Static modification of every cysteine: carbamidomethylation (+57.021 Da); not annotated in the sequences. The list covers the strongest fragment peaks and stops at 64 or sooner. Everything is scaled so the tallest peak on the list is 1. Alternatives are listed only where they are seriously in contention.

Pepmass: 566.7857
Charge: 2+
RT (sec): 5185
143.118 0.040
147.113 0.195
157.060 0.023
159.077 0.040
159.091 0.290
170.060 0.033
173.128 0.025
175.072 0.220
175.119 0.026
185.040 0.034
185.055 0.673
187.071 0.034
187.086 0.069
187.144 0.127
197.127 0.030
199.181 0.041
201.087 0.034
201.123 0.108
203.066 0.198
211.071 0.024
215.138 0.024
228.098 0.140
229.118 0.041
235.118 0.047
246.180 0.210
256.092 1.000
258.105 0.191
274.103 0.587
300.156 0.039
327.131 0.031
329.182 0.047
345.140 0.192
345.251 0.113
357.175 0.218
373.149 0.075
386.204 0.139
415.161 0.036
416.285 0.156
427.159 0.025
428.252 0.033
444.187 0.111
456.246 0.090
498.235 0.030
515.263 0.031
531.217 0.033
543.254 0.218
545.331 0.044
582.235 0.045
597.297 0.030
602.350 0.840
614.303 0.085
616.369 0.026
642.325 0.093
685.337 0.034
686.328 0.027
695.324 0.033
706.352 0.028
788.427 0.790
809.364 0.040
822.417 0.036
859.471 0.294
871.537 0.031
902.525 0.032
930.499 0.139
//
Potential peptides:
* DSAAWGEAVVK: 0.99
PTMs: none; Molecular formula: C50H77N13O17; Calculated monoisotopic mass: 1131.5560 Da; Bonds covered: 9 of 10; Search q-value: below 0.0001; Protein match: Cell morphology protein (Bd2392, Q6MKJ6); Residues: 205-215
Explained peaks:
147.113,y1
159.077,int SA
159.091,immonium W
175.072,a2
185.055,b2-H2O
187.071,int GE
201.087,int EA
203.066,b2
246.180,y2
256.092,b3-H2O
274.103,b3
300.156,int EAV
327.131,b4-H2O
345.140,b4
345.251,y3
357.175,int GEAV
373.149,int WGE
386.204,y7-NH3^2+
416.285,y4
444.187,int AWGE
531.217,b5
545.331,y5
602.350,y6
788.427,y7
859.471,y8
930.499,y9

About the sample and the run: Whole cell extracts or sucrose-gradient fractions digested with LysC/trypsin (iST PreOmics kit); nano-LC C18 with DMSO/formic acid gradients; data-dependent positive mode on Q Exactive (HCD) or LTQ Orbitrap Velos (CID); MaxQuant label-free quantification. Cleaved with trypsin. Peptides were fragmented with HCD.